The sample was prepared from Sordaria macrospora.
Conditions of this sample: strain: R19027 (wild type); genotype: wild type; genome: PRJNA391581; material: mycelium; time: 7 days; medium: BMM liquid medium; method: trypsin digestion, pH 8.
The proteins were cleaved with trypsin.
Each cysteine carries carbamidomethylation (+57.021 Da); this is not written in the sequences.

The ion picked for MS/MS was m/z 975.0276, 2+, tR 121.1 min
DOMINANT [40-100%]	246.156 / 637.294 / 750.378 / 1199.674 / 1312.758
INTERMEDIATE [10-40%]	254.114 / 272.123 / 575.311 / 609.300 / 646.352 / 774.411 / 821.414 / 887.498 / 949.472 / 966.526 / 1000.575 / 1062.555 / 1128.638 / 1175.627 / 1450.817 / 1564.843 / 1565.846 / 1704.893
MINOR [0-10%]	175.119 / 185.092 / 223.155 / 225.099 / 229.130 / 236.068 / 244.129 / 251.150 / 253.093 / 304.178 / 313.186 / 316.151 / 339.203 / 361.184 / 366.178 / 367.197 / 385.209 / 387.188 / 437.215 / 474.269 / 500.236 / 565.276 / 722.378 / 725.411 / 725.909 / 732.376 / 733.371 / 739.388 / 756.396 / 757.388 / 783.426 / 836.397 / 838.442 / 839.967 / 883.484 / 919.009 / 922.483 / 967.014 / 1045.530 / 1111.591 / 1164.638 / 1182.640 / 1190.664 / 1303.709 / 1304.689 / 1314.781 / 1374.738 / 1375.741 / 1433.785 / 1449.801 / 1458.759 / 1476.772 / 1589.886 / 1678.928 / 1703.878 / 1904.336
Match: [+42.0106]-AASLDHLAQLLQATLDAR
Chance of being right: 0.99
Modified residues: acetylation on the N-terminus; Precursor mass error: +1.5 ppm; Intensity explained: 84%; Cleavages seen: 16 of 17; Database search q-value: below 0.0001; From protein: Importin N-terminal domain-containing protein (SMACR_04482, A0A8S9A044); Protein positions: 2-19; Species: Sordaria macrospora; Measured neutral mass: 1948.041 Da; Residues whose order the peaks leave open: A1-A2
What each peak is: y_11 (1199.674) | y_2 (246.156) | b_6 (637.294) | b_7 (750.378) | y_12 (1312.758) | y_8 (887.498) | y_10 (1128.638) | b_8 (821.414) | y_9 (1000.575) | b_9 (949.472) | y_7 (774.411) | a_6 (609.300) | y_6 (646.352) | y_14 13C (1565.846) | b_10 (1062.555) | y_14 (1564.843) | b_3 (272.123) | y_5 (575.311) | b_3-H2O (254.114) | b_4-H2O (367.197) | a_7 (722.378) | y_1 (175.119) | y_3 (361.184) | int(HL) (251.150) | b_2 (185.092) | int(SLD) (316.151) | int(ASLD) (387.188) | int(DH) (253.093) | int(LDH) (366.178) | y_4 (474.269) | y_7-NH3 (757.388) | int(HL-CO) (223.155) | y_13++ (725.411) | y_11-NH3 (1182.640) | b_13 13C (1375.741) | a_3 (244.129) | b_13 (1374.738) | int(DH-CO) (225.099) | b_14-NH3 (1458.759) | b_5 (500.236) | b_4 (385.209) | y_7-H2O (756.396) | b_12 (1303.709) | y_2-NH3 (229.130) | int(DHLA) (437.215) | int(LAQ) (313.186) | b_10-NH3 (1045.530)